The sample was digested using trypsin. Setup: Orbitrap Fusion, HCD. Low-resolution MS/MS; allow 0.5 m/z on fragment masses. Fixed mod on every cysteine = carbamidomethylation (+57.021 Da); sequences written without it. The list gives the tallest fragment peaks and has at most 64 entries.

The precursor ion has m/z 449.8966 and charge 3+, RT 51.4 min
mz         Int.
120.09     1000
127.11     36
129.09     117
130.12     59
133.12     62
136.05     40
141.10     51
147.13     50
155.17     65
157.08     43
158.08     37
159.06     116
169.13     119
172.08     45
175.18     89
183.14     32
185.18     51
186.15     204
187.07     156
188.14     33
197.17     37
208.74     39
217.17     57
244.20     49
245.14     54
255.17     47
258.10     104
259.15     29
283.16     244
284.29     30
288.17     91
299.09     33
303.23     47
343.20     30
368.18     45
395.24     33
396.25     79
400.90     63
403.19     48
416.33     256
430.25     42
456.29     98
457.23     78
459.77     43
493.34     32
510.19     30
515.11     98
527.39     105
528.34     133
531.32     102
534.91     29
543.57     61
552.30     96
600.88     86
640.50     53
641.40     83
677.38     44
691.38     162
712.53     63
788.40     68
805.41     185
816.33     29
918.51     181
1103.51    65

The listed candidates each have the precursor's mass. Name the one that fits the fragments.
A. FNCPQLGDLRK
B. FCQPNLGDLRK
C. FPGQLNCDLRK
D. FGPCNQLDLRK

C = FPGQLNCDLRK.

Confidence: 99%
Fragment assignments: Imm-F = 120.09, y3 = 416.33, y6 = 805.41, y7 = 918.51, y5 = 691.38, y1-H2O = 129.09, y4 = 531.32, y9 2+ = 552.30, y10 2+ = 600.88, y6-NH3 = 788.40, y9 = 1103.51, a2 = 217.17, b2 = 245.14, y1 = 147.13, y6 2+ = 403.19, y2 = 303.23, y7 2+ = 459.77, b4 = 430.25, y3 2+ = 208.74